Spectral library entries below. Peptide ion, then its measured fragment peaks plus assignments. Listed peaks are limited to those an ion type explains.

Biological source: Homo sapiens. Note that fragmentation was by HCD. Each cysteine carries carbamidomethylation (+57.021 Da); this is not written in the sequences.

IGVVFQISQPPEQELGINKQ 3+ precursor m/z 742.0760
171.113	10	b2
173.129	7	int(IS-CO)
195.113	3	y3++
201.124	11	int(IS)
216.098	12	int(SQ)
226.119	18	int(QP)
227.102	4	int(PE)
228.134	8	int(IN)
242.150	7	int(QI)
243.144	14	y4-NH3++
256.165	6	int(GVV)
270.181	15	b3
275.172	13	y2
276.134	11	int(FQ)
324.155	9	int(PPE)
341.255	7	a4
369.249	12	b4
375.203	8	int(VFQ)
389.216	23	y3
452.217	14	int(QPPE)
516.318	7	b5
559.322	32	y5
578.308	3	y10++
581.256	22	int(PPEQE)
618.321	21	y11-NH3++
626.830	100	y11++
644.377	22	b6
672.406	14	y6
694.337	11	int(PPEQEL)
757.464	14	b7
801.445	11	y7
912.477	5	y8-NH3
954.536	12	b9-H2O
955.521	7	b9-NH3
972.556	24	b9
1027.547	8	y18++
1148.660	3	b11-H2O
1155.601	24	y10
1235.631	3	y11-NH3
1252.658	38	y11
Estimated confidence: 0.99

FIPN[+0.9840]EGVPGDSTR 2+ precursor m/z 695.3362
120.082	37	Imm-F
158.094	6	y1-NH3
175.119	21	y1
233.167	24	a2
243.147	4	b2-H2O
259.142	4	y2-NH3
270.111	9	int(PGD)
276.169	5	y2
302.101	16	int(N[+0.9840]EG)
324.120	3	int(PN[+0.9840]E-H2O)
340.201	4	b3-H2O
342.133	17	int(PN[+0.9840]E)
357.144	7	int(PGDS)
363.199	47	y3
399.151	11	int(PN[+0.9840]EG)
535.252	6	y5
565.265	6	y11++
614.293	2	y6-H2O
615.275	17	y6-NH3
632.300	100	y6
788.390	33	y8
917.433	18	y9
1014.449	3	y10-H2O
1015.432	8	y10-NH3
1032.459	33	y10
1129.510	10	y11
Estimated confidence: 0.99

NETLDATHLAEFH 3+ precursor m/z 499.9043
102.055	21	Imm-E
110.072	95	Imm-H
120.081	46	Imm-F
156.077	100	y1
185.128	8	int(LA)
187.144	39	int(TL-CO)
197.128	7	int(TL-H2O)
201.123	15	int(LD-CO)
215.138	11	int(TL)
216.098	34	a2
223.155	6	int(HL-CO)
226.082	16	b2-H2O
227.066	8	b2-NH3
229.118	8	int(LD)
239.113	3	int(TH)
244.093	21	b2
251.150	11	int(HL)
285.135	11	y2-H2O
303.145	35	y2
327.131	3	b3-H2O
345.139	3	b3
352.198	3	int(THL)
377.188	20	y6++
414.173	3	y3-H2O
423.236	3	int(ATHL)
425.177	7	int(DATH)
427.711	8	y7++
432.186	8	y3
451.231	7	int(HLAE)
463.230	13	y8++
503.225	27	y4
511.737	8	y9-H2O++
520.744	32	y9++
568.274	6	y10-H2O++
577.284	19	y10++
598.300	6	y5-H2O
616.308	27	y5
627.808	4	y11++
753.373	12	y6
854.409	5	y7
1040.478	8	y9
Estimated confidence: 0.99

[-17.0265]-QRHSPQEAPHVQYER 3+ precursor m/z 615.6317
136.075	27	Imm-Y
175.118	32	y1
207.124	9	int(PH-CO)
226.116	8	int(PQ)
235.118	43	int(PH)
240.145	6	a2
268.139	12	b2
359.174	48	b6++
405.198	8	b3
414.690	7	b7-H2O++
415.179	10	b7-NH3++
416.208	47	y6++
423.695	67	b7++
450.207	9	int(HSPQ)
459.211	60	b8++
464.735	58	y7++
467.222	11	y3
475.202	11	b4-NH3
492.230	13	b4
500.260	8	y8++
576.267	32	b10++
595.280	100	y4
609.958	11	precursor-NH3+++
677.323	8	y11++
694.349	85	y5
717.341	27	b6
818.387	27	a7
827.383	8	b14-NH3++
831.403	69	y6
846.380	69	b7
889.424	30	a8
899.396	12	b8-H2O
917.416	77	b8
928.460	92	y7
999.509	10	y8
Estimated confidence: 0.99